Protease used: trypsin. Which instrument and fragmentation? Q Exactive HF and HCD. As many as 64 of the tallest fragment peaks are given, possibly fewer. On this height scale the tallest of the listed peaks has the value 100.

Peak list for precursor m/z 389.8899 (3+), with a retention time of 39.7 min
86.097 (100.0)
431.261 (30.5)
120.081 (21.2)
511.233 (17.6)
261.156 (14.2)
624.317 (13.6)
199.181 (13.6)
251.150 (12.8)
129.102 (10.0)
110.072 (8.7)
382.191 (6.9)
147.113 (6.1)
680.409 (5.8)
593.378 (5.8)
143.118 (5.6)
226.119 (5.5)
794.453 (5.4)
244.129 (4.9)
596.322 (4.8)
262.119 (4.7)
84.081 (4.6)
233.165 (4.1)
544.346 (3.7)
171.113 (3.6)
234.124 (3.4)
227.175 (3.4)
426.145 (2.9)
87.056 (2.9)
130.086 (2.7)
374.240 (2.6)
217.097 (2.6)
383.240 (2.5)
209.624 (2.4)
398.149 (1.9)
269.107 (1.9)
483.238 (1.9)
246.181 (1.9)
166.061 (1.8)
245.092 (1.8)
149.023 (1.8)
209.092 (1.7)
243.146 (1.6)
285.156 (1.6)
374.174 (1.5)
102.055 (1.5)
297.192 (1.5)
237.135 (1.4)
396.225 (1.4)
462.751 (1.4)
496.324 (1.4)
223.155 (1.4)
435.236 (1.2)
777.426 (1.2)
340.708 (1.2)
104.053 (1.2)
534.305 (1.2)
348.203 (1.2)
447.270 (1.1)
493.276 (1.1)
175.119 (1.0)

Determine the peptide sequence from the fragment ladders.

Precursor m/z 389.8899, charge 3+, neutral mass 1166.648 Da.

In the y series, reading runs from the C-terminus and begins at water plus a proton (19.018):
y1 147.113: +128.095 = K
y2 261.156: +114.043 = N
y3 374.240: +113.084 = L/I
y4 431.261: +57.021 = G
y5 544.346: +113.085 = L/I
Gap from the last y ion to MH+: 623.31 = a stretch that the mass alone does not identify

Series: b; read from: N-terminus; start: a proton (1.007):
b2 251.150: +250.143 = possibly H + L/I (order not shown)
b3 382.191: +131.041 = M
b4 511.233: +129.042 = E
b5 624.317: +113.084 = L/I

Putting the steps together: [250.143]MELLGLNK. This is not a full sequence. L stands for leucine or isoleucine, which have the same mass.

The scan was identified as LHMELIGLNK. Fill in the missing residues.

250.143: LH, 250.143 by calculation
The whole peptide comes to 1166.648 Da, against 1166.648 measured.

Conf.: 0.99
Peak assignments: 86.10 (imm. L/I), 431.26 (y4), 511.23 (b4), 261.16 (y2), 624.32 (b5), 251.15 (b2), 129.10 (y1-H2O), 110.07 (imm. H), 382.19 (b3), 147.11 (y1), 143.12 (int. IG-CO), 244.13 (y2-NH3), 596.32 (a5), 84.08 (imm. K-NH3), 544.35 (y5), 171.11 (int. IG), 87.06 (imm. N), 130.09 (y1-NH3), 374.24 (y3), 398.15 (int. HME), 269.11 (int. HM), 483.24 (a4), 243.15 (y2-H2O), 285.16 (int. GLN), 374.17 (int. MEL), 102.06 (imm. E), 223.16 (a2), 104.05 (imm. M)
Likely co-fragmented peptide: LLFNSPLHVK, charge 3, m/z 389.90; its peaks: 227.18 (b2), 246.18 (y2), 383.24 (y3), 496.32 (y4), 593.38 (y5), 680.41 (y6), 794.45 (y7)